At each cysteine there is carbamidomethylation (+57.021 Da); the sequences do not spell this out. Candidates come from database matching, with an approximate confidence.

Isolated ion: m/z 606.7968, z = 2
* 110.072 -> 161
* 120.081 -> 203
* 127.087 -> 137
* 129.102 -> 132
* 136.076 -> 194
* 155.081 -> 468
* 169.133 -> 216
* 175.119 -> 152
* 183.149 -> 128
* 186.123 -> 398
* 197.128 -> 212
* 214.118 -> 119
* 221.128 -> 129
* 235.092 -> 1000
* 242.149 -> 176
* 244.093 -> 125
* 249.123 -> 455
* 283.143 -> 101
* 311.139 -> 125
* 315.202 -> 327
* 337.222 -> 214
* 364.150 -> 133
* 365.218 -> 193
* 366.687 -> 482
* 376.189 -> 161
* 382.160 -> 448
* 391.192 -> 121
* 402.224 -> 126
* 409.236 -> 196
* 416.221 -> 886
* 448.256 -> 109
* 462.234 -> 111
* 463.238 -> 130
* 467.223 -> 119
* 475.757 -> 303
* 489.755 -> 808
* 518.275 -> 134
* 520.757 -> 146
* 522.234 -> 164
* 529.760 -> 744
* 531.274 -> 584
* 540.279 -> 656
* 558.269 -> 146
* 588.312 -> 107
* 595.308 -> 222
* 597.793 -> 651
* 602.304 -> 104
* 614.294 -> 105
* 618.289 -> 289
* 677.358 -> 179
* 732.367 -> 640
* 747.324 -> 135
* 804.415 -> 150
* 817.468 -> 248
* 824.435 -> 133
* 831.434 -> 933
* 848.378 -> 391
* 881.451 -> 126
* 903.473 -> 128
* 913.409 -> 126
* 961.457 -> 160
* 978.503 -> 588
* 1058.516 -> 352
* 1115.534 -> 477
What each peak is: 235.09 (y2); 831.43 (b8); 416.22 (b8 2+); 489.76 (b9 2+); 529.76 (y9 2+); 540.28 (b10 2+); 597.79 (precursor-H2O 2+); 732.37 (b7); 978.50 (b9); 531.27 (b10-H2O 2+); 366.69 (b7 2+); 1115.53 (y10); 155.08 (b2); 249.12 (int FT); 382.16 (y3); 848.38 (y7); 1058.52 (y9); 618.29 (y5); 595.31 (b6); 337.22 (a4); 120.08 (imm(F)); 365.22 (b4); 677.36 (int PLTEHV); 110.07 (imm(H)); 961.46 (y8); 520.76 (y9-H2O 2+); 558.27 (y10 2+); 127.09 (a2); 747.32 (y6); 364.15 (y3-H2O); 221.13 (int FT-CO); 467.22 (int TEHV); 448.26 (b5-H2O)
Peptide call: PGPLTEHVFTD
Assignment confidence: 99%
Molecular formula: C55H81N13O18 | Theoretical neutral mass: 1211.5823 Da | Intensity explained: 72% | Observed mass: 1211.579 Da | Order not fixed by the main ion series: none

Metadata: The sample material stems from Homo sapiens. The fragmentation method was HCD.